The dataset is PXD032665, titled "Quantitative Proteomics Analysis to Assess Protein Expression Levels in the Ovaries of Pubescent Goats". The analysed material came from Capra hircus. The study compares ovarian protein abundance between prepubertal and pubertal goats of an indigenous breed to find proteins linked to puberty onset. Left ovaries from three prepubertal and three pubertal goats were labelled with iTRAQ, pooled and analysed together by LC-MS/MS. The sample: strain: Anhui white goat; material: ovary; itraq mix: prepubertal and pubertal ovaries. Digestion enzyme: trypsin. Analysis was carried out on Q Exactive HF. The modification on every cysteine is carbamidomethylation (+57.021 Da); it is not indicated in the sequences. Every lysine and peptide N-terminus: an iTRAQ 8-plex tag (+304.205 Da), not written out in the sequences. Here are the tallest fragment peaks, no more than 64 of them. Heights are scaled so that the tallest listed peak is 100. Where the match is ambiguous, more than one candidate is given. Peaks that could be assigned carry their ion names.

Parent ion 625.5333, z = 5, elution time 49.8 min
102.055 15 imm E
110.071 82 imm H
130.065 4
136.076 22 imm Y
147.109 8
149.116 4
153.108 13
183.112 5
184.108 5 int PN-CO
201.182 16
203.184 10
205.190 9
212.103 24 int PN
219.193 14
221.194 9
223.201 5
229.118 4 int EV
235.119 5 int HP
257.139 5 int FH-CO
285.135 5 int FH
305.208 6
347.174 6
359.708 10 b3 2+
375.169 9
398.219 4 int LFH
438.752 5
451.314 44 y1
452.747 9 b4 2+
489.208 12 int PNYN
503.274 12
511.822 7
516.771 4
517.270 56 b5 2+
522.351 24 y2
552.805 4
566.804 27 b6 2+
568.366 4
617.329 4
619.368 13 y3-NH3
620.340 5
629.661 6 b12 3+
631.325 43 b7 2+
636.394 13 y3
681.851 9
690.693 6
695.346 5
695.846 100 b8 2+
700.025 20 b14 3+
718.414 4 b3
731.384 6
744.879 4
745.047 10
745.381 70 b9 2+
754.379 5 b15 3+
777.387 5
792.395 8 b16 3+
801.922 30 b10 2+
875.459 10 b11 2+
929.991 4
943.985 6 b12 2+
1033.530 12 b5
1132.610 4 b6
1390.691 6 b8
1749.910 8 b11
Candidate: RQEWEVEEVLFHPNYNLNAK, 99%
Chemical formula: C128[13C]14H215N37[15N]2O40 | Share of listed intensity explained: 77% | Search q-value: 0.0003